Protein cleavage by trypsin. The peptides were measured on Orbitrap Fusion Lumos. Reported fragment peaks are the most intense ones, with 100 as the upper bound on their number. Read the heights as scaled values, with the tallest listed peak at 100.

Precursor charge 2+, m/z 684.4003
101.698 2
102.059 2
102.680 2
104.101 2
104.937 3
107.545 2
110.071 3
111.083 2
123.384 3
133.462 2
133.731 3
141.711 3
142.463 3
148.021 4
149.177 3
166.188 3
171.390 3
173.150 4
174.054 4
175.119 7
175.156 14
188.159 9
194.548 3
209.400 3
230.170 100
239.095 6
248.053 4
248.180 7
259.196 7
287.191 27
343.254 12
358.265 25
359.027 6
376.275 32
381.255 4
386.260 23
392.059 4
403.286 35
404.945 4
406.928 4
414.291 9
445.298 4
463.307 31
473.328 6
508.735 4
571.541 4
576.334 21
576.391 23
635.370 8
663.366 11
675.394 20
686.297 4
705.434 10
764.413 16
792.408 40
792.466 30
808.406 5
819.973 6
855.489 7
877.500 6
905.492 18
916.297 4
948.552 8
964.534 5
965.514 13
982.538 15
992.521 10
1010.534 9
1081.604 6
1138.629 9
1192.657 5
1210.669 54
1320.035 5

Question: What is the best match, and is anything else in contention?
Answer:
  [TMT6plex]-GVW[Trp->Kynurenin]SELSK[TMT6plex]: very likely

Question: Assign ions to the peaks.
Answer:
mz,ion
230.170,intact tag
259.196,a_1
287.191,b_1
358.265,a_2
376.275,y_1
386.260,b_2
445.298,y_2-H2O
463.307,y_2
576.334,b_3
576.391,y_3
635.370,a_4
663.366,b_4
675.394,precursor-H2O^2
705.434,y_4
764.413,a_5
792.408,b_5
792.466,y_5
877.500,a_6
905.492,b_6
964.534,y_6-H2O
965.514,y_6-NH3
982.538,y_6
992.521,b_7
1081.604,y_7

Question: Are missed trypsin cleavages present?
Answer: None were missed.

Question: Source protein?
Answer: Cytoplasmic dynein 1 heavy chain 1 (Dync1h1, Q9JHU4), residues 1329 to 1336.